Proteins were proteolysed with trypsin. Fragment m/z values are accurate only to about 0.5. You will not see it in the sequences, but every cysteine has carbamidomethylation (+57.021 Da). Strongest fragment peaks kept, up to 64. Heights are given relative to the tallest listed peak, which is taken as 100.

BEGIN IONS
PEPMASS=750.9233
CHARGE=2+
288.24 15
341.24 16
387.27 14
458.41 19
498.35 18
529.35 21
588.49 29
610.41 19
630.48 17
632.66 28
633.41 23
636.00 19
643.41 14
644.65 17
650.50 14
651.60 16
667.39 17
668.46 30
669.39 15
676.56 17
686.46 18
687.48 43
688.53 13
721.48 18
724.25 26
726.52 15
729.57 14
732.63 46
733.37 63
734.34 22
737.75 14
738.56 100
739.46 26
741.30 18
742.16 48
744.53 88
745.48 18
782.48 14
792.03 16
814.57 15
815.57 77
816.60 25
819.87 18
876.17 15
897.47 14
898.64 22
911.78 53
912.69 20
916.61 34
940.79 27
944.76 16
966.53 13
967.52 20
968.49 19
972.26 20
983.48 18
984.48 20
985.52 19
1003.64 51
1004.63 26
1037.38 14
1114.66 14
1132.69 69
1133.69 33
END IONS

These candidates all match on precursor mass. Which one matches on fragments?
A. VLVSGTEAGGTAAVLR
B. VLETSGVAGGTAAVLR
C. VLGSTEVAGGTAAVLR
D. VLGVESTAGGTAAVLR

VLGVESTAGGTAAVLR, labeled D.

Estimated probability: 99%
Annotation:
- y(2), 288.24
- a(4), 341.24
- y(3), 387.27
- y(4), 458.41
- b(5), 498.35
- y(5), 529.35
- y(6), 630.48
- b(7)-H2O, 668.46
- b(7)-H2O iso1, 669.39
- b(7), 686.46
- y(7), 687.48
- y(7) iso1, 688.53
- y(8)-H2O, 726.52
- p-H2O 2+, 742.16
- y(8), 744.53
- y(8) iso1, 745.48
- b(9), 814.57
- y(9), 815.57
- y(9) iso1, 816.60
- y(10), 916.61
- y(11), 1003.64
- y(11) iso1, 1004.63
- b(13), 1114.66
- y(12), 1132.69
- y(12) iso1, 1133.69